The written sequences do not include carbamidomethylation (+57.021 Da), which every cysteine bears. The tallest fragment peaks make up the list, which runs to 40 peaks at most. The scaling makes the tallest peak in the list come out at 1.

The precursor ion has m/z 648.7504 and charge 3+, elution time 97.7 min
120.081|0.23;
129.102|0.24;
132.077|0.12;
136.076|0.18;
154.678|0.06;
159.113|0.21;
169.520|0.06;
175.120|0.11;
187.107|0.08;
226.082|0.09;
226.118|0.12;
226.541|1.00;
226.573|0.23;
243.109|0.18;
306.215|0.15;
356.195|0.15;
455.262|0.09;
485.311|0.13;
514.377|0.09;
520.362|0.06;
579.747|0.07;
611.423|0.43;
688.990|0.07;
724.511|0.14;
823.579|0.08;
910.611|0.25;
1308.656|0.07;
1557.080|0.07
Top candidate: NQLVKPQLLSVLPLLLR (very strong)
PTMs: none
Elemental formula: C91H162N24O22
Precursor error: -0.1 ppm
Intensity explained: 37%
Bonds covered: 9 of 16
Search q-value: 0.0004
Measured neutral mass: 1943.229 Da
Peak labels: 175.120 y1, 226.082 b2-NH3, 243.109 b2, 306.215 y5^2+, 356.195 b3, 455.262 b4, 514.377 y4, 611.423 y5, 724.511 y6, 823.579 y7, 910.611 y8

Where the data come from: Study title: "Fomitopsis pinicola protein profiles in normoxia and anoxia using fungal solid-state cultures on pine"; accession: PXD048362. The sample analysed here came from Fomitopsis pinicola. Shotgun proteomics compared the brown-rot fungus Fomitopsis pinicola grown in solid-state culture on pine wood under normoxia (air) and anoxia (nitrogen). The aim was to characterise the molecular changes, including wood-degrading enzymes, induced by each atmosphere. Protease for the digest: trypsin. Measured on Orbitrap Exploris 480.